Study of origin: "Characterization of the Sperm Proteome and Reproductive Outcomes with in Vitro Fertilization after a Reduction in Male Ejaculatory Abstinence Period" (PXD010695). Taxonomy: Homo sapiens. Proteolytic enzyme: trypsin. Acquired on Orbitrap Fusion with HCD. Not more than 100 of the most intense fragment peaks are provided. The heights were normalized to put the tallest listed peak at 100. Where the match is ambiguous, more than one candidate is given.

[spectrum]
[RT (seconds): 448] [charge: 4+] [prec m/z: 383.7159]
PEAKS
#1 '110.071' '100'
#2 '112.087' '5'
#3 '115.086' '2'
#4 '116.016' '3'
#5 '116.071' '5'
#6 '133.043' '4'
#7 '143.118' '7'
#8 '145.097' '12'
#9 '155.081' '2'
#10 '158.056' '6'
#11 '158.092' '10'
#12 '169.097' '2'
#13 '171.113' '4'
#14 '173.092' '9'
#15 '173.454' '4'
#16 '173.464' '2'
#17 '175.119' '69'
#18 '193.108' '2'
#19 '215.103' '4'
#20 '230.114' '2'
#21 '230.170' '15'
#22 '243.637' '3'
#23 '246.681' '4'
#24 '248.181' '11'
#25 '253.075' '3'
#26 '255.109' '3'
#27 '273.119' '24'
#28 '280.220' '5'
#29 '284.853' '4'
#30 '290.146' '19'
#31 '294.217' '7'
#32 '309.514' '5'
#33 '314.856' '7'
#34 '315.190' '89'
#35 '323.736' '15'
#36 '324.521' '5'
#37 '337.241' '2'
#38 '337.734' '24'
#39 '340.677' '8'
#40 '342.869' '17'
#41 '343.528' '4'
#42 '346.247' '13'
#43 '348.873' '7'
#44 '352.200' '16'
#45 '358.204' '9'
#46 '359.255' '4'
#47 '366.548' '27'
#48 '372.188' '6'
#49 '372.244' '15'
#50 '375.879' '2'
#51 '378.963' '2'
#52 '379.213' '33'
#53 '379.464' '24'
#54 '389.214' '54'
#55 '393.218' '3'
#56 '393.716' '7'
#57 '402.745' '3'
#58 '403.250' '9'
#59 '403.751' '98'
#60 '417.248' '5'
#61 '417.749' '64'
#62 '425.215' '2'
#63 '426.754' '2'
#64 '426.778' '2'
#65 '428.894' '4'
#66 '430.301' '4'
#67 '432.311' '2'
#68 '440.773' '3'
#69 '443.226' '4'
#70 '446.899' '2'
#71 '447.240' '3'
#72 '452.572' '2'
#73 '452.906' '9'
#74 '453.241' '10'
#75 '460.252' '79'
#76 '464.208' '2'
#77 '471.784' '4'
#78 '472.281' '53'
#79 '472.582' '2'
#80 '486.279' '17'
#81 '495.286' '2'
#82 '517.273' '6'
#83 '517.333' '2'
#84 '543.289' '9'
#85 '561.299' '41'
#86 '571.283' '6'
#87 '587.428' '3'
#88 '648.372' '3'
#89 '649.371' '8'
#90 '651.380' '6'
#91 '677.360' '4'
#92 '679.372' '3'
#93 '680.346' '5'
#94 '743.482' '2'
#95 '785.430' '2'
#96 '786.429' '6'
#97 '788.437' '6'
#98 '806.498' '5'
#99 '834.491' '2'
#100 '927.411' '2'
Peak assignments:
110.071  immonium H
460.252  y4
175.119  y1
417.749  b3^2
389.214  y3
561.299  y5
379.213  precursor-18^4
379.464  precursor-18^4 iso1
273.119  y2-17
337.734  b2^2
290.146  y2
486.279  b4^2
230.170  intact tag
145.097  int(TA-28)
158.092  y1-17
173.092  int(TA)
358.204  b5^3
543.289  y5-18
340.677  y6-18^2
294.217  b1^2
143.118  int(AV-28)
372.188  y3-17
680.346  y6-18
112.087  immonium R-17
324.521  b4^3
806.498  a3
443.226  y4-17
133.043  immonium C(cam)
215.103  int(VD)
171.113  int(AV)
587.428  b1
679.372  b8^2
927.411  y8-18
834.491  b3
464.208  y8-18^2
155.081  int(TA-18)
Candidates, best first:
  (tmt)-K(tmt)SC(cam)HTAVDR | 0.99
Mods: a TMT 6/10/11-plex tag on the N-terminus, a TMT 6/10/11-plex tag on K1 and carbamidomethylation on C3 | Error: +0.2 ppm | Matched intensity: 55% | Neutral mass: 1530.834 Da | Stretches of unproven order: none